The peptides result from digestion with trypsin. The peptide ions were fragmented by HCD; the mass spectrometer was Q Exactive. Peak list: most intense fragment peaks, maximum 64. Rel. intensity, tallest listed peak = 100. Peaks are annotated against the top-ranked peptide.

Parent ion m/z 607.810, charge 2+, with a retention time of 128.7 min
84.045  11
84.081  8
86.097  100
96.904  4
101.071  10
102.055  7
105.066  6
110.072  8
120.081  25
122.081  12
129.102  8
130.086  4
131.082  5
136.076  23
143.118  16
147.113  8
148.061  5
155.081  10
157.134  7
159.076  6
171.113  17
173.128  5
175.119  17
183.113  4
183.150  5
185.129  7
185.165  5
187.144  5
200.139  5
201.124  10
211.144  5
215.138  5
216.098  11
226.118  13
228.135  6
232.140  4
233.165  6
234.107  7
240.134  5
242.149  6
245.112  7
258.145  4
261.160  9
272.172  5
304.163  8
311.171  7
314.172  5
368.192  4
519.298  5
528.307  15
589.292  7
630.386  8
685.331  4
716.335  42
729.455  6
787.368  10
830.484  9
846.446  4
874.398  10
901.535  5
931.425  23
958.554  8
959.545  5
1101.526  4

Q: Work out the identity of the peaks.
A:
mz,ion
148.061,y1 +E
304.163,y2 +R
716.335,y5 +PWE
787.368,y6 +A
874.398,y7 +S
931.425,y8 +G
1101.526,y10 +GL
171.113,b2 +LG
143.118,a2
216.098,internal GSA
228.135,internal GLG
240.134,internal LGS-H2O
258.145,internal LGS
84.045,immonium E-H2O
86.097,immonium L/I
102.055,immonium E

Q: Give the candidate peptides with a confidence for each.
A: LGLGSAPWERE (confidence 0.99)

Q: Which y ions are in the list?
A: y1, y2, y5, y6, y7, y8 and y10.

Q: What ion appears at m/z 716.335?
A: It is y5 at m/z 716.335: the last 5 residues (PWERE), charge 1+.

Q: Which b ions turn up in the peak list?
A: b2.